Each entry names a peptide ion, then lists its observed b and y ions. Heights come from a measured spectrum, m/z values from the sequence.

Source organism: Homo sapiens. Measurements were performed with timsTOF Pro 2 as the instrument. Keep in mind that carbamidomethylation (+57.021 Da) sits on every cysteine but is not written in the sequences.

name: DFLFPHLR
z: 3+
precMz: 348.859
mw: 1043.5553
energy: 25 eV
mass_to_charge: [213.135,261.661,288.203,335.195,425.262,522.315,669.383]
rel_int: [0.41,0.35,0.35,0.43,0.55,1.00,0.18]
label: ["y3^2","y4^2","y2","y5^2","y3","y4","y5"]

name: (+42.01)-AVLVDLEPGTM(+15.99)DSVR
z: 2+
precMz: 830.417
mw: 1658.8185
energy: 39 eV
mass_to_charge: [326.207,425.276,476.246,540.303,653.387,724.329,781.351,782.429,878.404,1007.446,1120.530,1235.557]
rel_int: [1.00,0.90,0.71,0.75,0.60,0.65,0.44,0.15,0.52,0.13,0.43,0.66]
label: ["b3","b4","y4","b5","b6","y6","y7","b7","y8","y9","y10","y11"]

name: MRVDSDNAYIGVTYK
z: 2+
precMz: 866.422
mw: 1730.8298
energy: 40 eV
mass_to_charge: [288.149,310.176,510.292,567.314,680.398,704.303,1052.447,1165.531,1222.552]
rel_int: [0.36,0.43,0.38,1.00,0.33,0.31,0.18,0.16,0.31]
label: ["b2","y2","y4","y5","y6","b6","b9","b10","b11"]

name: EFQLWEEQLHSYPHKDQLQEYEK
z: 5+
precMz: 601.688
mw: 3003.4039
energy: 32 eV
mass_to_charge: [276.155,277.118,405.177,439.219,518.261,568.261,659.325,696.320,707.852,789.383,832.899,833.383,937.463,1034.482,1052.490,1086.521,1180.584]
rel_int: [0.56,0.40,0.65,0.41,0.51,0.76,0.93,1.00,0.64,0.52,0.64,0.43,0.50,0.34,0.33,0.36,0.64]
label: ["y2","b2","b3","y3","b4","y4","y10^2","y5","y11^2","y12^2","y13^2","b6","y7","b16^2","y8","y17^2","y9"]

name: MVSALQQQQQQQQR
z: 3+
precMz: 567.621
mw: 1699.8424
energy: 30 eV
mass_to_charge: [231.116,303.178,389.185,431.236,502.269,559.295,600.297,630.328,687.353,692.358,735.874,758.387,815.412,886.445,943.470,1071.529,1199.588]
rel_int: [0.59,0.39,0.30,0.60,0.34,1.00,0.50,0.23,0.37,0.33,0.43,0.38,0.31,0.42,0.20,0.42,0.17]
label: ["b2","y2","b4","y3","b5","y4","y9^2","b6","y5","y11^2","y12^2","b7","y6","b8","y7","y8","y9"]

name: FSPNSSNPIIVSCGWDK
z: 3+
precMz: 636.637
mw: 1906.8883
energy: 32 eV
mass_to_charge: [505.241,533.235,587.800,620.267,665.271,731.853,734.310,752.303,831.363,837.401,851.372,944.447,964.456,1057.531]
rel_int: [0.47,0.04,0.37,0.50,0.43,0.10,1.00,0.10,0.41,0.31,0.39,0.22,0.78,0.27]
label: ["y4","b5","y10^2","b6","y5","y13^2","b7","y6","b8","y15^2","y7","b9","y8","b10"]

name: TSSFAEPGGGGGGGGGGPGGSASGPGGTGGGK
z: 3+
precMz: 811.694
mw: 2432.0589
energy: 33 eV
mass_to_charge: [318.177,423.187,494.225,533.268,600.784,623.267,629.295,630.321,687.342,774.374,777.341,800.359,905.907,932.443,970.428,1005.947,1046.486,1062.449,1290.535]
rel_int: [0.91,0.59,0.44,0.37,0.79,0.51,1.00,0.56,0.71,0.62,0.43,0.54,0.49,0.29,0.27,0.76,0.43,0.16,0.25]
label: ["y4","b4","b5","y7","y16^2","b6","y17^2","y8","y9","y10","b8","y23^2","y26^2","y12","y27^2","y28^2","y14","b13","b17"]